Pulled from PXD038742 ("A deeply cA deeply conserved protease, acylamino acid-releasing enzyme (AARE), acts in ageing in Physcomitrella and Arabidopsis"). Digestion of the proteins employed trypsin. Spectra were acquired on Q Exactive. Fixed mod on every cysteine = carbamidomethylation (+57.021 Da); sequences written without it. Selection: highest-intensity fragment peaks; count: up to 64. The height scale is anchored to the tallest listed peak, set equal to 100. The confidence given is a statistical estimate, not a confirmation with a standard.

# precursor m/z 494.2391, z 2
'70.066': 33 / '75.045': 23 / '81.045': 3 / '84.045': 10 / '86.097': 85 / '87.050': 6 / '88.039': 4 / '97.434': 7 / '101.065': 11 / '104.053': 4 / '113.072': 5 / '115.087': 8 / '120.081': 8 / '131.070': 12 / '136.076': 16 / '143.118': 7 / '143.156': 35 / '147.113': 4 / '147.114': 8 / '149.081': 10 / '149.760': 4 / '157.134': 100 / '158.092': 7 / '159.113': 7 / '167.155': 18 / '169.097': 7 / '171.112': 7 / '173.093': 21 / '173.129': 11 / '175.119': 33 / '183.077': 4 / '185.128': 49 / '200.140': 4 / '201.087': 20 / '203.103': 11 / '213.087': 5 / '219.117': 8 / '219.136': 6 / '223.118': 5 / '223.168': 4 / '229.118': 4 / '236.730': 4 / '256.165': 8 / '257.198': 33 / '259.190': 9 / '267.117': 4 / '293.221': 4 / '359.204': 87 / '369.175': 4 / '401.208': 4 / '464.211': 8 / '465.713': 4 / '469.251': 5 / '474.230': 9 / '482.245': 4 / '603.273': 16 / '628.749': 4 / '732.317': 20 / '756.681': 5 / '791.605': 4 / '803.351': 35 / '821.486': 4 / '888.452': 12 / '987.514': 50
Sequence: ALAEEDPSR 99%
Mods: none
Calculated monoisotopic mass: 986.4669 Da
Precursor mass error: -3.3 ppm
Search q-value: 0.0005
Protein: Large ribosomal subunit protein uL29m (LOC112294513, A9SCI5)
Location: 111-119
Measured neutral mass: 986.464 Da
Order not shown by the fragments: A1-L2, P7-S8
Peak assignments: 70.066 (imm(P)); 84.045 (imm(E-H2O)); 86.097 (imm(L/I)); 88.039 (imm(D)); 157.134 (a(2)+); 158.092 (y(1)-NH3+); 173.093 (int. AE-CO); 175.119 (y(1)+); 183.077 (int. AE-H2O); 185.128 (b(2)+); 201.087 (int. AE); 213.087 (int. DP); 256.165 (b(3)+); 359.204 (y(3)+); 474.230 (y(4)+); 603.273 (y(5)+); 732.317 (y(6)+); 803.351 (y(7)+)